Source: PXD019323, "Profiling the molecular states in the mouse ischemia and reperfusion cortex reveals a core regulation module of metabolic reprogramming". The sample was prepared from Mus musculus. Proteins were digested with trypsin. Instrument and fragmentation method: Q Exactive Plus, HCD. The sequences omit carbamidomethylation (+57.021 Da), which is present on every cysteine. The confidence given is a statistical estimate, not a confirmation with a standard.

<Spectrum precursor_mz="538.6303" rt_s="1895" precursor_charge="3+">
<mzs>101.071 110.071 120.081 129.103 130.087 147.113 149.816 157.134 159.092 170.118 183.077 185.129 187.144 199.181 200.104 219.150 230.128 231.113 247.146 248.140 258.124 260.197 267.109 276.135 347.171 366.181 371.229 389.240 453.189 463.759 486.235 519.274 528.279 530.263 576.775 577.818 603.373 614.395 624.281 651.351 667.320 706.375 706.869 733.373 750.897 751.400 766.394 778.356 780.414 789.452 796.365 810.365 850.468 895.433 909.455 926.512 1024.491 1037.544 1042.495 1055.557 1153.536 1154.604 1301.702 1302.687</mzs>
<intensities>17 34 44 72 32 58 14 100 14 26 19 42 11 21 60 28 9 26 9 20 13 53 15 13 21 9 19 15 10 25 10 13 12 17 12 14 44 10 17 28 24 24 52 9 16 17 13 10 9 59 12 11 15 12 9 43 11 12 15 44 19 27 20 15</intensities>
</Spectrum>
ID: LAQFVEHWK[hydroxyisobutyryl]ELK
Posterior probability: 90%
Calculated mass: 1612.8613 Da
Mass error: +4.8 ppm
Intensity explained: 75%
Cleavages seen: 11 of 11
Protein: Spectrin alpha chain, non-erythrocytic 1 (Sptan1, P16546)
Precursor neutral mass: 1612.869 Da
Order not fixed by the main ion series: none
Peak labels: 101.07: imm(Q) | 110.07: imm(H) | 120.08: imm(F) | 129.10: y1-H2O | 130.09: y1-NH3 | 147.11: y1 | 157.13: a2 | 159.09: imm(W) | 185.13: b2 | 200.10: internal AQ | 219.15: internal FV-CO | 247.15: internal FV | 248.14: internal QF-CO | 260.20: y2 | 267.11: internal EH | 276.14: internal QF | 347.17: internal AQF | 366.18: internal VEH | 371.23: y3-H2O | 389.24: y3 | 453.19: internal EHW | 463.76: y6^2 | 519.27: y7-H2O^2 | 528.28: y7^2 | 530.26: internal WK[hydroxyisobutyryl]E | 577.82: y8^2 | 603.37: y4 | 651.35: y9^2 | 667.32: internal EHWK[hydroxyisobutyryl] | 706.38: y10-H2O^2 | 706.87: y10-NH3^2 | 750.90: y11^2 | 751.40: y11^2 M+1 | 789.45: y5 | 926.51: y6 | 1037.54: y7-H2O | 1055.56: y7 | 1301.70: y9